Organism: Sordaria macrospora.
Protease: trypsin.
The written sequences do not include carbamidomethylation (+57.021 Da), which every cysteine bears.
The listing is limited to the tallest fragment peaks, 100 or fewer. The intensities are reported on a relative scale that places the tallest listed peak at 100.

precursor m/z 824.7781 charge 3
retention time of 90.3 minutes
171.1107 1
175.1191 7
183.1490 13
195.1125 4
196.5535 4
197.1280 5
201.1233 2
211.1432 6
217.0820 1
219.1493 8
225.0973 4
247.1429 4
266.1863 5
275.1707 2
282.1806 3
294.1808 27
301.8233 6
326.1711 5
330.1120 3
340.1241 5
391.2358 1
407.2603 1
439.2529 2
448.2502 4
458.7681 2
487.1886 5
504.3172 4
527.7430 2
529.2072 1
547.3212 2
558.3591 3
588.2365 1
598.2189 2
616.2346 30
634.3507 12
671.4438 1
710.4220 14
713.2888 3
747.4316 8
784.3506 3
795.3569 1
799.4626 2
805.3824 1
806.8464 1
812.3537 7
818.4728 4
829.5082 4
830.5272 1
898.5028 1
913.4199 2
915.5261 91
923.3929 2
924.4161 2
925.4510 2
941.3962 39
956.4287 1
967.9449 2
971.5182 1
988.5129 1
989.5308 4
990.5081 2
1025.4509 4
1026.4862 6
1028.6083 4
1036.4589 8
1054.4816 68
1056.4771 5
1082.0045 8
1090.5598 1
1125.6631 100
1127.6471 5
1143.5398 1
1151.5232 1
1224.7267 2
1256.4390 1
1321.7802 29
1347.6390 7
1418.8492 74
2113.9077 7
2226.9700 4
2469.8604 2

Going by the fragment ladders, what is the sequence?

The precursor ion (m/z 824.7781, charge 3+) has a neutral mass of 2471.312 Da.

Beginning at water plus a proton (19.018), read the y ions from the C-terminus:
y1 175.1191: +156.1013 = R
y? 448.2502: +273.1311 = a gap that fits C(+57.02) + L/I, or S + W (order open)
y? 547.3212: +99.0710 = V
y? 634.3507: +87.0295 = S
y? 747.4316: +113.0809 = L/I
y? 818.4728: +71.0412 = A
y? 915.5261: +97.0533 = P
y? 1028.6083: +113.0822 = L/I
y? 1125.6631: +97.0548 = P
y? 1224.7267: +99.0636 = V
y? 1321.7802: +97.0535 = P
y? 1418.8492: +97.0690 = P
The last y ion falls 1053.47 short of MH+, which corresponds to a gap (residues unknown)

b series, reading in from the N-terminus, initial value a proton (1.007):
b2 225.0973: +224.0900 = a gap that fits H + S (order open)
b3 340.1241: +115.0268 = D
b4 487.1886: +147.0645 = F
b5 616.2346: +129.0460 = E
b6 713.2888: +97.0542 = P
b7 812.3537: +99.0649 = V
b8 941.3962: +129.0425 = E
b9 1054.4816: +113.0854 = L/I
b10 1151.5232: +97.0416 = P
b12 1347.6390: +196.1158 = a gap that fits P + V (order open)

These singly charged ions give only part of the sequence: <224.0900>DFEPVELPPVPLPALSV<273.1311>R. Each L may be isoleucine.

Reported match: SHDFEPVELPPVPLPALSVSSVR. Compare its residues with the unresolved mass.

224.0900 Da is SH, whose residues add up to 224.091.
273.1311 Da is SSV, whose residues add up to 273.132.
Total: 2471.306 Da calculated, 2471.312 Da from the precursor.

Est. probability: 99%
Identified fragments:
- y1, 175.1191
- y4, 448.2502
- y5, 547.3212
- y6, 634.3507
- y7, 747.4316
- y8, 818.4728
- y9, 915.5261
- y10, 1028.6083
- y11, 1125.6631
- y12, 1224.7267
- y13, 1321.7802
- y14, 1418.8492
- b2, 225.0973
- b3, 340.1241
- b4, 487.1886
- b5, 616.2346
- b6, 713.2888
- b7, 812.3537
- b8, 941.3962
- b9, 1054.4816
- b9^2, 527.7430
- b10, 1151.5232
- b12, 1347.6390
- y9-NH3, 898.5028
- b5-H2O, 598.2189
- b8-H2O, 923.3929
- b9-H2O, 1036.4589
- a5, 588.2365
- a9, 1026.4862
- LP-CO internal, 183.1490
- PP internal, 195.1125
- PV internal, 197.1280
- LS internal, 201.1233
- LP internal, 211.1432
- LPA internal, 282.1806
- PPV internal, 294.1808
- EPV internal, 326.1711
- PPVP internal, 391.2358
- PVEL internal, 439.2529
- PPVPL internal, 504.3172
Likely co-fragmented peptide: DTM[Oxidation]LTEASLGMDTTCGTLGLIGAK [z=3] - b2 217.0820, y3 275.1707, y6 558.3591, y7 671.4438, y9 829.5082